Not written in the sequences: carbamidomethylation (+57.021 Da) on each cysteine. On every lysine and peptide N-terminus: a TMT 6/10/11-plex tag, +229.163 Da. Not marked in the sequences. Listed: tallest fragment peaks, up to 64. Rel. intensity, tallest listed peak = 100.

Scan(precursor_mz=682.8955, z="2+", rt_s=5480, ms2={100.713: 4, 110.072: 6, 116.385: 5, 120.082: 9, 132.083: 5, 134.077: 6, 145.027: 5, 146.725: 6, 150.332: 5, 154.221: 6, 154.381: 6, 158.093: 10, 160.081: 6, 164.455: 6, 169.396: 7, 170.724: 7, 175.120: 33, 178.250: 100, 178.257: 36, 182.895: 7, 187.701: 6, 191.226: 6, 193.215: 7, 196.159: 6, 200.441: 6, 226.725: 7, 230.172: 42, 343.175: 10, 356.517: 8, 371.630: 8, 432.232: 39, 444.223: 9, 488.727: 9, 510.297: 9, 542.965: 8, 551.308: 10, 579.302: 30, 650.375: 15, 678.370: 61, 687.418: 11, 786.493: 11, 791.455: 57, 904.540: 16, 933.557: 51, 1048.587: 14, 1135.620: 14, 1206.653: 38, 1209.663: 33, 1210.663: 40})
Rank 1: SDFVLITGGAR
Posterior probability: 0.99
Runners-up: none
Modified residues: only the fixed ones | Molecular formula: C58[13C]4H102N15[15N]O18 | Monoisotopic mass: 1363.7663 Da | Error: +7.5 ppm | Intensity explained: 50% | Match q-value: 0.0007 | Protein match: Adenosylcobinamide kinase (Dhaf_3286, B8G2F4) | Protein's organism: Desulfitobacterium hafniense | Precursor neutral mass: 1363.776 Da | Order not fixed by the main ion series: T7-A10
Assignments: 678.370 [b4]; 791.455 [b5]; 933.557 [y9]; 230.172 [tag ion]; 432.232 [b2]; 175.120 [y1]; 579.302 [b3]; 904.540 [b6]; 650.375 [a4]; 1048.587 [y10]; 687.418 [y7]; 786.493 [y8]; 343.175 [y4-17]; 158.093 [y1-17]; 551.308 [a3]; 120.082 [imm(F)]; 444.223 [y5-17]

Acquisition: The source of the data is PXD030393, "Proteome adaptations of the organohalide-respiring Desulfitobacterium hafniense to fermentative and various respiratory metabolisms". Source species: Desulfitobacterium hafniense DCB-2. Recorded for this sample: strain: DCB-2; material: cells; extract: OFF-Gel peptide fraction; fraction: 10. Digestion of the proteins employed trypsin. Spectra were recorded on Orbitrap Fusion Lumos using HCD fragmentation.